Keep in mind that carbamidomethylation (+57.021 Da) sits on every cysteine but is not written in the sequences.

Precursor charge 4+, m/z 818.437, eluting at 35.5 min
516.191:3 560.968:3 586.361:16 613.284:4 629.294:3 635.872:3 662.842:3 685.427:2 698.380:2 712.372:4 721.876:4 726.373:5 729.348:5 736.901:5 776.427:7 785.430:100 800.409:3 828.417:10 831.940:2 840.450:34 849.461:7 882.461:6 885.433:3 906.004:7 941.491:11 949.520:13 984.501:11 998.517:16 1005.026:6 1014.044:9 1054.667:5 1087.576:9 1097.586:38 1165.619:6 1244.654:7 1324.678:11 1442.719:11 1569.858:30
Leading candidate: SKPETGEVIGVFESLQPSDTDLGAKVPKDVK
Est. probability: 99%
PTMs: none
Molecular formula: C144H236N36O50
Share of listed intensity explained: 86%
Bond coverage: 15 of 30
Measured neutral mass: 3269.719 Da
Order not fixed by the main ion series: S1-E7, S18-D19, T20-D21, L22-K25, P27-K31
Annotation: y5 at 586.361, PETGEV internal at 613.284, y12(2+) at 635.872, y6 at 685.427, b14-18(2+) at 721.876, b7 at 729.348, y14(2+) at 736.901, y15-18(2+) at 776.427, y15(2+) at 785.430, b8 at 828.417, y16-18(2+) at 840.450, y16(2+) at 849.461, y17(2+) at 906.004, b9 at 941.491, y18(2+) at 949.520, b10 at 998.517, y19-18(2+) at 1005.026, y19(2+) at 1014.044, y10 at 1054.667, y20(2+) at 1087.576, b11 at 1097.586, y22(2+) at 1165.619, b12 at 1244.654, b14-18 at 1442.719, y15 at 1569.858

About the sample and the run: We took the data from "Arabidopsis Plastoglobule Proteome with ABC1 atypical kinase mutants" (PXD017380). Sample organism: Arabidopsis thaliana. Sample details: strain: Col-0; time: 2.5 weeks growth; medium: soil, 16 hour photoperiod. Digested with trypsin. MS used: Q Exactive.